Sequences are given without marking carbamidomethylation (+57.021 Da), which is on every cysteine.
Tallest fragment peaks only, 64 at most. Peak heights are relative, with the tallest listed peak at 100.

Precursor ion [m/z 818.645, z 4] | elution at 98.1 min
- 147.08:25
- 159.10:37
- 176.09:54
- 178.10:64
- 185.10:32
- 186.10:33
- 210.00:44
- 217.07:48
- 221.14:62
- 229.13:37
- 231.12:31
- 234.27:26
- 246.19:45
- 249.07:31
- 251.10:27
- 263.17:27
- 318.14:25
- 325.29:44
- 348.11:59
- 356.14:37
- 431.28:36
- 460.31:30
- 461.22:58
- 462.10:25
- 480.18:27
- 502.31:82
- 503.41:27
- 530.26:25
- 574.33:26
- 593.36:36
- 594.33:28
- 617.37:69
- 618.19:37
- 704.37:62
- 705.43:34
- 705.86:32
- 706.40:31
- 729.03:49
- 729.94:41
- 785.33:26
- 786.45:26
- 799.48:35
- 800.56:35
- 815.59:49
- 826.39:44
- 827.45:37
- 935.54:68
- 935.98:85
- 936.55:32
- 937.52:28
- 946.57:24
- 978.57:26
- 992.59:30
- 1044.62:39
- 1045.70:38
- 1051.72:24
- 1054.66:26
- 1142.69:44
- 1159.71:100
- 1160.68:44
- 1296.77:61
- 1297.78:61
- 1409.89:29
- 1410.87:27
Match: FTSASYQEGGNFISEMIIHDVQLSDAGQVK (confidence 99%)
Explained intensity: 38%
Bond coverage: 13 of 29
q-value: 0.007
Precursor neutral mass: 3270.551 Da
Identified fragments: 147.08 = y1, 221.14 = a2, 231.12 = b2-H2O, 246.19 = y2, 249.07 = b2, 318.14 = b3-H2O, 431.28 = y4, 502.31 = y5, 503.41 = y5 M+1, 617.37 = y6, 704.37 = y7, 705.43 = y7 M+1, 785.33 = b7, 935.54 = y17++, 1044.62 = y10, 1159.71 = y11, 1160.68 = y11 M+1, 1296.77 = y12, 1297.78 = y12 M+1, 1409.89 = y13, 1410.87 = y13 M+1

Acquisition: The proteins underwent trypsin digestion. Ions fragmented via HCD. Fragment tolerance: 0.5 m/z.